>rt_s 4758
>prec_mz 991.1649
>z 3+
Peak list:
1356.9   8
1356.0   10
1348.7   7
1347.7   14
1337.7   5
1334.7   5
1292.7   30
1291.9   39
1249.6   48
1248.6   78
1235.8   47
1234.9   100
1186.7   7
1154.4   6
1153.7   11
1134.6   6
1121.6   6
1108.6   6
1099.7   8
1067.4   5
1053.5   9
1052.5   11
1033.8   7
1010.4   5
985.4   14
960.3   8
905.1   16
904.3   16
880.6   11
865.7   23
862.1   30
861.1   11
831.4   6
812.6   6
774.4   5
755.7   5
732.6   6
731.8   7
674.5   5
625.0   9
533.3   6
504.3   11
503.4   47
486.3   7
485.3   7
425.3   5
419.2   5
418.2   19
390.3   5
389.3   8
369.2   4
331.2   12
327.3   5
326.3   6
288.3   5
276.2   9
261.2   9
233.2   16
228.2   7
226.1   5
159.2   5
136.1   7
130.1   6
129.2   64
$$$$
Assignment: NGSETQTLVTLHNNNGTKISTWADEIK - strong
Calculated monoisotopic mass: 2970.4683 Da | Precursor error: +1.5 ppm | Intensity explained: 30% | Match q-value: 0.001 | Protein match: Hepatitis A virus cellular receptor 2 homolog (Havcr2, Q8VIM0) | Position in protein: 158-184 | Organism: Mus musculus | Observed mass: 2970.473 Da
Peak labels:
129.2,y1-H2O
159.2,immonium W
288.3,y5²⁺
389.3,y3
755.7,b14²⁺
812.6,b15²⁺
831.4,b8
905.1,b25³⁺
985.4,precursor-H2O³⁺
1234.9,b23²⁺
1291.9,y11
1347.7,b25-H2O²⁺

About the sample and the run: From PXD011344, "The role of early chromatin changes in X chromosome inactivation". Taxon: Mus musculus. Sample conditions: strain: TX1072 female embryonic stem cell line or derived clone; material: embryonic stem cell nuclear extract; extract: anti-FLAG immunoprecipitation, on-bead digest. The protease used was trypsin. The spectra come from Orbitrap Fusion, and fragmentation was by HCD. Low-resolution MS/MS; allow 0.5 m/z on fragment masses.